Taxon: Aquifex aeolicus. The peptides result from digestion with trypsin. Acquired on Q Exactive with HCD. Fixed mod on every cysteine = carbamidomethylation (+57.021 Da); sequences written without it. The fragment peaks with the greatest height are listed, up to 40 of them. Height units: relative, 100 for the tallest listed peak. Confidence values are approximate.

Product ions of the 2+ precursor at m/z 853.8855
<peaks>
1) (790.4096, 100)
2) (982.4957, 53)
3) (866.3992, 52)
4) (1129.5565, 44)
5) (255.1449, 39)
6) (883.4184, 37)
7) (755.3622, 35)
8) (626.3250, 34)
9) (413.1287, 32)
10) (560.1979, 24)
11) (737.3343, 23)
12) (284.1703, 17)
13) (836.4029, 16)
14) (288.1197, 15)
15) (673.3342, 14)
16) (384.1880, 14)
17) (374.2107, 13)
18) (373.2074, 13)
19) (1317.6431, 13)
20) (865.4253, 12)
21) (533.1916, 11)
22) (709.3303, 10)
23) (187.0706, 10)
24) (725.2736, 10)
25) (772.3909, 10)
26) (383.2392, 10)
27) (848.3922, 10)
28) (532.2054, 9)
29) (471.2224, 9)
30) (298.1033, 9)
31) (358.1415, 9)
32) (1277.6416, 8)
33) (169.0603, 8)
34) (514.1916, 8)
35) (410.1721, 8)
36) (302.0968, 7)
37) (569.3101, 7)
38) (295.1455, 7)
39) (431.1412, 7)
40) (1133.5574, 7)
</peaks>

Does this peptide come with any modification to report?
No, none to report.

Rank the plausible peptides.
EGEDFFVQEGGEVHK [99%]

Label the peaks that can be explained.
y9: 982.4957
y8-NH3: 866.3992
y10: 1129.5565
y8: 883.4184
y7: 755.3622
y6: 626.3250
b4-H2O: 413.1287
b5-H2O: 560.1979
y2: 284.1703
a3: 288.1197
y8-H2O: 865.4253
b2: 187.0706
b6: 725.2736
y3: 383.2392
b3-H2O: 298.1033
b2-H2O: 169.0603
internal DFF: 410.1721
internal GED: 302.0968
y5: 569.3101
internal FF: 295.1455
b4: 431.1412

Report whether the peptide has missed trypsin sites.
The peptide contains none.

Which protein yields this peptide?
DNA-directed RNA polymerase subunit omega (rpoZ, O66570), residues 34 to 48.